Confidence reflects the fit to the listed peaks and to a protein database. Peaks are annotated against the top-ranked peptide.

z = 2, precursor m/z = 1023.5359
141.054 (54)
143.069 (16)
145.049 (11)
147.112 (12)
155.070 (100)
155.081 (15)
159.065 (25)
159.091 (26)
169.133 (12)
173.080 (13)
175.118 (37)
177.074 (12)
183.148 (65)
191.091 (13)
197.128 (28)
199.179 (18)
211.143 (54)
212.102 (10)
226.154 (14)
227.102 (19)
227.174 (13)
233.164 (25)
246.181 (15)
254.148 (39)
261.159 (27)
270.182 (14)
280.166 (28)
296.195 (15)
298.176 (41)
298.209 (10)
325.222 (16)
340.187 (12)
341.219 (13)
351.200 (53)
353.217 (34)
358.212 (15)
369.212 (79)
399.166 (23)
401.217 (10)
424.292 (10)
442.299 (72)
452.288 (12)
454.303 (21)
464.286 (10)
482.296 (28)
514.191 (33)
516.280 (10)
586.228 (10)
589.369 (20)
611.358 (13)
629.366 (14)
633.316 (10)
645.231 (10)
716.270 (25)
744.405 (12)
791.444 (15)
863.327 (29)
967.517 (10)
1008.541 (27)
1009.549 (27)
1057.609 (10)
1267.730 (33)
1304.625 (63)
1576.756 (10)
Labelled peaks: {"y1": 147.112, "y2": 246.181, "y4": 442.299, "y5": 589.369, "y7": 791.444, "y11": 1304.625, "b2": 261.159, "b3": 358.212, "b6": 629.366, "y4-H2O": 424.292, "b6-H2O": 611.358, "a2": 233.164, "int. PLS-H2O": 280.166, "int. PVV": 296.195, "int. PLS": 298.176, "int. PLSA": 369.212, "int. PWD": 399.166, "int. PLSAI": 482.296, "int. PWDD": 514.191, "int. PWDDM": 645.231, "int. PWDDMA": 716.270, "imm. W": 159.091}
Peptide: LFPLSAIPWDDMAFPVVK (confidence 99%)
Mods: none
Monoisotopic mass: 2045.0696 Da
Error: -6.0 ppm
Matched intensity: 39%
Cleavages seen: 9 of 17
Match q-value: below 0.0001
Protein: Putative Nudix hydrolase, MutT family (NITMOv2_2319, A0A0K2GCZ2)
Protein positions: 135-152
Precursor neutral mass: 2045.057 Da
Residues whose order the peaks leave open: L1-F2, L4-A6, P8-D11, M12-A13, P15-V16

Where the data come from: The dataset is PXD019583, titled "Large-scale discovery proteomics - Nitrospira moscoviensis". The sample was obtained from Nitrospira moscoviensis. Conditions of this sample: run type: fraction series; strain: M-1; genome: NZ_CP011801.1; material: cells; medium: NOB mineral salts medium with nitrite; setting: membrane bioreactor, steady state; extract: soluble protein fraction, high pH reversed-phase fractionated; fraction: high pH fraction 8. The digest was prepared with trypsin. The instrument was Q Exactive.